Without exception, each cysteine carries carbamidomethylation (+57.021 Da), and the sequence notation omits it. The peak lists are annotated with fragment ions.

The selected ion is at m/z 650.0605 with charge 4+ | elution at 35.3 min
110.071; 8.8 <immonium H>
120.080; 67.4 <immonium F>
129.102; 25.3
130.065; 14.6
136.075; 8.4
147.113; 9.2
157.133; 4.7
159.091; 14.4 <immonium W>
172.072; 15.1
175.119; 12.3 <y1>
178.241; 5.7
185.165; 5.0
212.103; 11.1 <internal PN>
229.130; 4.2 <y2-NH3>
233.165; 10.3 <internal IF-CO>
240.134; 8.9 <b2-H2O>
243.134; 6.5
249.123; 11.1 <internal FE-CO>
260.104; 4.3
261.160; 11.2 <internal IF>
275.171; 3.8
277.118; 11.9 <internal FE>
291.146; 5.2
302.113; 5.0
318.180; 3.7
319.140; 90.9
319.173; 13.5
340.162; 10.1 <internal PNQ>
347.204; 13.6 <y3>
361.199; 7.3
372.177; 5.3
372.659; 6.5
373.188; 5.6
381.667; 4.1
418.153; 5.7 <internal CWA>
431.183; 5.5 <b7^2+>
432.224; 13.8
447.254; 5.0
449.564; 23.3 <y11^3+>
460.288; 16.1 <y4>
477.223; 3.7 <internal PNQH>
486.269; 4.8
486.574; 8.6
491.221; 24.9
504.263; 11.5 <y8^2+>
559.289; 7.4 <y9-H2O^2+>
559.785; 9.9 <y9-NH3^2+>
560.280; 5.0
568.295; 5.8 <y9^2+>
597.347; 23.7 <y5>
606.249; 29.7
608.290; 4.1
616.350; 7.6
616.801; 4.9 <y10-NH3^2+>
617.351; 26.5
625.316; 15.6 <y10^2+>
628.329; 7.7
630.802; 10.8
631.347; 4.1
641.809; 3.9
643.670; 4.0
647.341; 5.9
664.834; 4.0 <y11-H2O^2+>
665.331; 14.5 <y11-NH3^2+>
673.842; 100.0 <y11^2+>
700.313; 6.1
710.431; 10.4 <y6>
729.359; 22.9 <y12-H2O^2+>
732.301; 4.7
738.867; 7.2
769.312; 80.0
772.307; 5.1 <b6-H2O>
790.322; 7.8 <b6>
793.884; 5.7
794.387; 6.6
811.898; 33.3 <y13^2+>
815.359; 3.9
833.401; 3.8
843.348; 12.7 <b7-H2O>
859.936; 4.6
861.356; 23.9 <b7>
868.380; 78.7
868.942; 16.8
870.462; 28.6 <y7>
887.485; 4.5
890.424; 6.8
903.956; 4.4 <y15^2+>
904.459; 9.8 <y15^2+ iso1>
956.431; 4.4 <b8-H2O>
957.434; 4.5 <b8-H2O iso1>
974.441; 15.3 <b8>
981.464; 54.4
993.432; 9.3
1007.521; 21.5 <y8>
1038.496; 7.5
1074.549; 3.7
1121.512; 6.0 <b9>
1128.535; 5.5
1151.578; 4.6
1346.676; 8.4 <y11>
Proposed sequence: EKGECWAIFEPNQHCIHITAR selected as M+1 0.90
Chemical formula: C113H170N34O33S2; Share of listed intensity explained: 48%; Bonds covered: 14 of 20; Observed mass: 2596.213 Da (M+1 peak)
Probable co-eluting peptide: NGFIVYNGDGSR, 2+, precursor 649.81. Ions: 172.07 b2; 319.14 b3; 319.17 y3; 432.22 b4; 491.22 y5

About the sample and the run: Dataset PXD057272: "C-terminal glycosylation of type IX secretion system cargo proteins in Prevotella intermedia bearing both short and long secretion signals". The sample originates from Prevotella intermedia ATCC 25611 = DSM 20706. Experimental condition: strain: ATCC 25611; medium: brain-heart infusion and tryptic soy broth with hemin, vitamin K and cysteine; time: 24 h growth. The digestion used trypsin. Spectra were acquired on Orbitrap Fusion Lumos.